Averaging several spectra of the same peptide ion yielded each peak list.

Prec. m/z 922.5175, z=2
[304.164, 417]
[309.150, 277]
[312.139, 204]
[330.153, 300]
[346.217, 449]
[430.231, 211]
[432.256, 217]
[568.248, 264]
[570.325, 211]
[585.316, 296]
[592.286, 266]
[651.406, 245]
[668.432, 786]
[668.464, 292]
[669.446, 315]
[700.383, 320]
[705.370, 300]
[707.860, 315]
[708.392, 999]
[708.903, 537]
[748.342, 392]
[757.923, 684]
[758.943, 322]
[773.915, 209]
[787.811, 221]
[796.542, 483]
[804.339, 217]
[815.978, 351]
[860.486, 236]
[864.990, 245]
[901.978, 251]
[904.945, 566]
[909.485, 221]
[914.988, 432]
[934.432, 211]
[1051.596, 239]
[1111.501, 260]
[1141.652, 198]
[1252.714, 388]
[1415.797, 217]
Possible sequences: {"DTIVYLDNNKPILIGR": "99%"}
Mods: none; Elemental formula: C83H138N22O25; Calculated mass: 1843.0203 Da; Matched intensity: 40%; Order not shown by the fragments: T2-I3, D7-N8, N9-K10, P11-R16
Marked peaks:
708.392 → y12^2
668.432 → y6
757.923 → y13^2
708.903 → y12^2 isotope
1252.714 → y11
669.446 → y6 isotope
705.370 → b6
592.286 → b5
651.406 → y6-NH3
864.990 → y15^2
1415.797 → y12
570.325 → y10^2
934.432 → b8

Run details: The sample was prepared from Zea mays. The method of fragmentation was CID.